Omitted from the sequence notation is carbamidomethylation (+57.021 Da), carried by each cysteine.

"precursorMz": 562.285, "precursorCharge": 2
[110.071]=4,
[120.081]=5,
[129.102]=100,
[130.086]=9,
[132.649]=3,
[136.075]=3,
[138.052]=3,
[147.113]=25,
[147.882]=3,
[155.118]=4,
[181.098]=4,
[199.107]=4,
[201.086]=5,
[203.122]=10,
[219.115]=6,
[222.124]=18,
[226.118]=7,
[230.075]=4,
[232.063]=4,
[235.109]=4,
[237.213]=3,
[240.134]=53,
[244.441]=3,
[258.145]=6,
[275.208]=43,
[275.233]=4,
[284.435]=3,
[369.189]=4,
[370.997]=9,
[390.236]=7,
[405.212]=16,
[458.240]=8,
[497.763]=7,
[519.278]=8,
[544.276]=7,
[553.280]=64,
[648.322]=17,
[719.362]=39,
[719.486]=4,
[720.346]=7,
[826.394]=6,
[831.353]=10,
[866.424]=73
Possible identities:
1) EKFAEEDKK 99%
Modified residues: none
Elemental formula: C49H78N12O18
Monoisotopic mass: 1122.5557 Da
Bond coverage: 8 of 8
From protein: Endoplasmic reticulum chaperone BiP (HSPA5, P11021)
Protein positions: 546-554
Neutral mass: 1122.555 Da
Order taken from the database: none
Explained peaks: 147.11: y1+, 275.21: y2+, 390.24: y3+, 519.28: y4+, 648.32: y5+, 719.36: y6+, 866.42: y7+, 497.76: y8++, 258.15: b2+, 405.21: b3+, 129.10: y1-H2O+, 130.09: y1-NH3+, 240.13: b2-H2O+, 458.24: b4-H2O+, 831.35: b7-H2O+, 553.28: precursor-H2O++, 201.09: AE internal, 219.12: FA internal, 120.08: immonium F

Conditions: organism=Homo sapiens. For these spectra the fragmentation method was HCD.